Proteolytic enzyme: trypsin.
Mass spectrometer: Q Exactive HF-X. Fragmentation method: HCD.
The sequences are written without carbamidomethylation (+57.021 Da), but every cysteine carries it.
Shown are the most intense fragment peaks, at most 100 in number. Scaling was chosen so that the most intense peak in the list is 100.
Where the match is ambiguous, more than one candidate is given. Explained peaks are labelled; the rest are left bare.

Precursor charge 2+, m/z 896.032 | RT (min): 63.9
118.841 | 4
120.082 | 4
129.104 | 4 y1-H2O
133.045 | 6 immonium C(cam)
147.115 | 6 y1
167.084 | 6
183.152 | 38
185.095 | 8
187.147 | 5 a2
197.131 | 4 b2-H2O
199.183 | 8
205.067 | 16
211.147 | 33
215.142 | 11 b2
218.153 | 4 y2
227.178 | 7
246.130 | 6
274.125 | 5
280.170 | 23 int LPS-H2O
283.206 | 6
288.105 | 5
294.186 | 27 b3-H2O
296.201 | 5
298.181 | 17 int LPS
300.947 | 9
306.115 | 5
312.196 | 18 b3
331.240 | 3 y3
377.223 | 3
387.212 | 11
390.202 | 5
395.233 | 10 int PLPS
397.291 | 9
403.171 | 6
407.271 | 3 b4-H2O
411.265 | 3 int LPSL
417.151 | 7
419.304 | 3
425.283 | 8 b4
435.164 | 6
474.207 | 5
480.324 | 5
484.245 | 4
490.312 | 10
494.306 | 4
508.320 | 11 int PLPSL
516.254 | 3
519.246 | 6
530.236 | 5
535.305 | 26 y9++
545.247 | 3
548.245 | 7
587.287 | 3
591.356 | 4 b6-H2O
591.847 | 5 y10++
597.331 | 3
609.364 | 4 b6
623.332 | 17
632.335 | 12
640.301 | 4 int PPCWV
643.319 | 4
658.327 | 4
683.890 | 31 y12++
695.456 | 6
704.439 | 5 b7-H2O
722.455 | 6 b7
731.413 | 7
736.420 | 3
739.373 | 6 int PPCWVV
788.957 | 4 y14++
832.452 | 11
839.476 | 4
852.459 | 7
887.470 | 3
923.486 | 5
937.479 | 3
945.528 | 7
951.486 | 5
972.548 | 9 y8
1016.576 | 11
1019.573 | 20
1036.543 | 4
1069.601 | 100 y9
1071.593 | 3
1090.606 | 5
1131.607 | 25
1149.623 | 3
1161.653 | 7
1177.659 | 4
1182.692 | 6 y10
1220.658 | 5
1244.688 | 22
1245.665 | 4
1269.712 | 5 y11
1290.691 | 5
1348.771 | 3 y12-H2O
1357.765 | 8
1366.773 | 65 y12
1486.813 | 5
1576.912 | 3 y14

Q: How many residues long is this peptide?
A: Residue count: 16.

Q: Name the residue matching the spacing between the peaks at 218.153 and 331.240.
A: The residue matching the gap of 113.087 is leucine or isoleucine (L/I), residue mass 113.084.

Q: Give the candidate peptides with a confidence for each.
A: ITPLPSLPPCWVVLAK (secure, 99%)